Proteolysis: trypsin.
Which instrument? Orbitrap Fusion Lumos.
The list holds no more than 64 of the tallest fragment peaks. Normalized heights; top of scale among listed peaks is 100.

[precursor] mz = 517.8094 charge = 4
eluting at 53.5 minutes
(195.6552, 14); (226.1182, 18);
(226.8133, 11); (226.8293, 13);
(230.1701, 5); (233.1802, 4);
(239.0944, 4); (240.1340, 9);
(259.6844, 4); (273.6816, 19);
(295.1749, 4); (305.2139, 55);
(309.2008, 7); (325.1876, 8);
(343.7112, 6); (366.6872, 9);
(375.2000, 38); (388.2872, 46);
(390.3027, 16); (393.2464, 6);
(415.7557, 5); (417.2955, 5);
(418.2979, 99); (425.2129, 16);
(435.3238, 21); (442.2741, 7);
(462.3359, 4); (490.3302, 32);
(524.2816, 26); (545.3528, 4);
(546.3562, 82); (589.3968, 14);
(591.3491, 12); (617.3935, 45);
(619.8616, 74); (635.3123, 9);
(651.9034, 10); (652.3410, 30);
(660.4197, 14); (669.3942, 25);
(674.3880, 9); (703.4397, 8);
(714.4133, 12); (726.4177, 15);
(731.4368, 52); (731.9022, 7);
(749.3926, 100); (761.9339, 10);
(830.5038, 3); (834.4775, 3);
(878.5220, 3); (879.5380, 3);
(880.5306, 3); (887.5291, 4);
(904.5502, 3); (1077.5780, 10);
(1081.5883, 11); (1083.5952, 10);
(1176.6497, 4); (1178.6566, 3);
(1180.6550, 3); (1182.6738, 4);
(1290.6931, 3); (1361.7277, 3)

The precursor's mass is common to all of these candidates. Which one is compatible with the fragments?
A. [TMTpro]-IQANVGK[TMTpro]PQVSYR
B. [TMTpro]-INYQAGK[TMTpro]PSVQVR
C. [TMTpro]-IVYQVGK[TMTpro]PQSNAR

It's A: [TMTpro]-IQANVGK[TMTpro]PQVSYR.

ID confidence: near certain
Explained peaks: y(3) = 425.21, y(4) = 524.28, y(5) = 652.34, y(6) = 749.39, y(6)^2 = 375.20, y(7)^2 = 591.35, y(8)^2 = 619.86, y(9)^2 = 669.39, y(10)^2 = 726.42, y(11)^2 = 761.93, b(1) = 418.30, b(2) = 546.36, b(3) = 617.39, b(4) = 731.44, b(5) = 830.50, b(6) = 887.53, b(7)^2 = 660.42, y(5)-17 = 635.31, y(6)-17^2 = 366.69, b(4)-17 = 714.41, b(7)-17^2 = 651.90, a(1) = 390.30, a(3) = 589.40, a(4) = 703.44, int(PQ) = 226.12, int(PQV) = 325.19, int(GK[TMTpro]-28) = 462.34, int(GK[TMTpro]) = 490.33, cleaved tag = 305.21